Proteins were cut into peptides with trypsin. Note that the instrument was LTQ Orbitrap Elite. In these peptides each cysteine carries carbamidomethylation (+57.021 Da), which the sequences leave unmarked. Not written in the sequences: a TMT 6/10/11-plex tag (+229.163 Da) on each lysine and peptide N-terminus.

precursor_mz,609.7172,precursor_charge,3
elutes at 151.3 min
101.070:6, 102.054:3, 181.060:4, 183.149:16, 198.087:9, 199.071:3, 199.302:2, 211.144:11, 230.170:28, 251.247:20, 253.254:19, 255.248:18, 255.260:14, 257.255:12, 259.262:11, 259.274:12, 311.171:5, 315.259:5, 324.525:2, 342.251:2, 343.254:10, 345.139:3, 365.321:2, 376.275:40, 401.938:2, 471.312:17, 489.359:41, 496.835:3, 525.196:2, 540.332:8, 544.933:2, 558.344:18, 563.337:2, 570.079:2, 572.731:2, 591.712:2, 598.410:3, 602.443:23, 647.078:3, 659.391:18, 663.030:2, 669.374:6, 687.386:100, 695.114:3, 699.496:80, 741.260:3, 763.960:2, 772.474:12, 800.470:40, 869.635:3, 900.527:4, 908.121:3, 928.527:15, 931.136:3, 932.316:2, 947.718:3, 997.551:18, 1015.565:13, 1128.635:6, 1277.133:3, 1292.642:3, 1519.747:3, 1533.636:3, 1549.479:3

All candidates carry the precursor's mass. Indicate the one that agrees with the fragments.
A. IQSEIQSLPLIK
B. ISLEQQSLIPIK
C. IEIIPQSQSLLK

Candidate A.

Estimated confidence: very strong, 99%
Annotation: y1 at 376.28, y2 at 489.36, y3 at 602.44, y4 at 699.50, b1 at 343.25, b2 at 471.31, b3 at 558.34, b4 at 687.39, b5 at 800.47, b6 at 928.53, b7 at 1015.57, b8 at 1128.64, b3-H2O at 540.33, b4-H2O at 669.37, b7-H2O at 997.55, a1 at 315.26, a4 at 659.39, a5 at 772.47, a6 at 900.53, int(LP-CO) at 183.15, int(LP) at 211.14, int(QSE) at 345.14, immonium Q at 101.07, immonium E at 102.05, whole tag at 230.17